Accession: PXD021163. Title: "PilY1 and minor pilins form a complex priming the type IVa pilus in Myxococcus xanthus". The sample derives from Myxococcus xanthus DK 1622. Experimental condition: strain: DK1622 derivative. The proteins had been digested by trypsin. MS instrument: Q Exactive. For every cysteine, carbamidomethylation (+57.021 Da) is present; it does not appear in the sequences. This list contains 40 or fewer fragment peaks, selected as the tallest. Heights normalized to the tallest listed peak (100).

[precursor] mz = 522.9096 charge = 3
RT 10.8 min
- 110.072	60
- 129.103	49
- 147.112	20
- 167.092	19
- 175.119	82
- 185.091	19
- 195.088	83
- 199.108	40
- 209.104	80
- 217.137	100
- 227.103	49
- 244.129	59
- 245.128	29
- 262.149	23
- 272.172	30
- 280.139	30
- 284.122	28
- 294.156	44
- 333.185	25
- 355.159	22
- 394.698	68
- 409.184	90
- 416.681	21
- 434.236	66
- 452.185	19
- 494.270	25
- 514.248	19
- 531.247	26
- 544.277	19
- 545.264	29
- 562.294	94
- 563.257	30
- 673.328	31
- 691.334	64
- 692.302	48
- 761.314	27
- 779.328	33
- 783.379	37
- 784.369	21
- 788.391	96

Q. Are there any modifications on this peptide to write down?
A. No, there is none to report.

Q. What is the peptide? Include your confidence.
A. GHVDPGESPEQTASR, probability 99%

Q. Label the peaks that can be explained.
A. 788.391 y7; 562.294 y5; 409.184 b4; 195.088 b2; 175.119 y1; 394.698 y7(2+); 434.236 y4; 691.334 y6; 110.072 H immonium; 227.103 int PE; 692.302 b7; 294.156 b3; 199.108 int PE-CO; 779.328 b8; 673.328 y6-H2O; 563.257 b6; 245.128 y2-NH3; 545.264 y5-NH3; 284.122 int PGE; 761.314 b8-H2O; 531.247 y10(2+); 333.185 y3; 262.149 y2; 355.159 int PEQ; 167.092 a2; 185.091 int SP

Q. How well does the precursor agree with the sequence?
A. Calculated m/z: 522.9096; error: 0.0 ppm.

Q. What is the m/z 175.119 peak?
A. The ion y1 accounts for m/z 175.119: the last residue (R), charge 1+.

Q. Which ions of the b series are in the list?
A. b2, b3, b4, b6, b7 and b8.

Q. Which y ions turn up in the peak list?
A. y1, y2, y3, y4, y5, y6, y7 and y10.